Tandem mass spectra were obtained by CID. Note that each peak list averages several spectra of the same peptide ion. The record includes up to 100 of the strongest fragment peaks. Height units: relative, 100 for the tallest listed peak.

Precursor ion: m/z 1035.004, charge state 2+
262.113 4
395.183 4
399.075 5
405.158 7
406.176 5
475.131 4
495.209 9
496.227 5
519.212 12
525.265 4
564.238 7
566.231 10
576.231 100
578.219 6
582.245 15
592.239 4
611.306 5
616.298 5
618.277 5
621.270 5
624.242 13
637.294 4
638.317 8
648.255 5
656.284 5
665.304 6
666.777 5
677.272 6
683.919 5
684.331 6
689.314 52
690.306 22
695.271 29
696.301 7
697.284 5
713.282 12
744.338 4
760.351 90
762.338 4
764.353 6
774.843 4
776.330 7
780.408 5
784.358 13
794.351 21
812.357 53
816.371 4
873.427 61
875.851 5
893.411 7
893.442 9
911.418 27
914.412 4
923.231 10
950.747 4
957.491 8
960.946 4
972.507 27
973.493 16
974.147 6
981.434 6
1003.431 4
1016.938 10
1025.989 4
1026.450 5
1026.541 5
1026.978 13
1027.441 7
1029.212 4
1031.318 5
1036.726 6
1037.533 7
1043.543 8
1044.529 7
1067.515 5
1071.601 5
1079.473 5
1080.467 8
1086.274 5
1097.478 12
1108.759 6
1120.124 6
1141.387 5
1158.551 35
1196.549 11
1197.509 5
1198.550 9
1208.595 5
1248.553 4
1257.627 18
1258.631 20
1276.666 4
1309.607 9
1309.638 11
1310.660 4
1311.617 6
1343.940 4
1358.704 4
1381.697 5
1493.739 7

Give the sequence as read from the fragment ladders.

Precursor: m/z 1035.004; charge: 2+; neutral mass: 2067.993 Da.

y ladder (C-terminus first), start = water + proton (19.018):
y(n) 405.158: +386.140 = a gap, left open
y(n) 519.212: +114.054 = N
y(n) 576.231: +57.019 = G
y(n) 689.314: +113.083 = L/I
y(n) 760.351: +71.037 = A
y(n) 873.427: +113.076 = L/I
y(n) 972.507: +99.080 = V
y(n) 1043.543: +71.036 = A
y(n) 1158.551: +115.008 = D
y(n) 1257.627: +99.076 = V
From: last y ion; to: whole peptide (MH+); difference: 811.37 = a gap, left open

The b ladder begins at 1.007 (a proton) and is read from the N-terminus:
b(n) 495.209: +494.202 = a gap, left open
b(n) 582.245: +87.036 = S
b(n) 713.282: +131.037 = M
b(n) 812.357: +99.075 = V
b(n) 911.418: +99.061 = V
b(n) 1026.450: +115.032 = D
b(n) 1097.478: +71.028 = A
b(n) 1196.549: +99.071 = V
b(n) 1309.638: +113.089 = L/I

These singly charged ions give only part of the sequence: <gap 494.202>SMVVDAVLALGN<gap 386.140>. L stands for leucine or isoleucine, which have the same mass.

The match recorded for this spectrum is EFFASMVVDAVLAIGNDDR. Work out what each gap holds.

494.202 = EFFA (calculated 494.217)
386.140 = DDR (calculated 386.155)
Whole peptide: calculated 2067.994 Da, measured 2067.993.

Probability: 0.99
Matched peaks: 576.231: y5; 760.351: y7; 873.427: y8; 812.357: b7; 689.314: y6; 1158.551: y11; 695.271: b6-H2O; 911.418: b8; 972.507: y9; 690.306: y6 M+1; 794.351: b7-H2O; 1258.631: y12 M+1; 1257.627: y12; 582.245: b5; 784.358: a7; 519.212: y4; 1097.478: b10; 713.282: b6; 1196.549: b11; 1309.638: b12; 495.209: b4; 1043.543: y10; 893.411: b8-H2O; 1044.529: y10 M+1; 405.158: y3; 564.238: b5-H2O; 1493.739: b14; 406.176: b3-H2O; 1079.473: b10-H2O; 1026.450: b9; 1025.989: precursor-H2O++; 1310.660: b12 M+1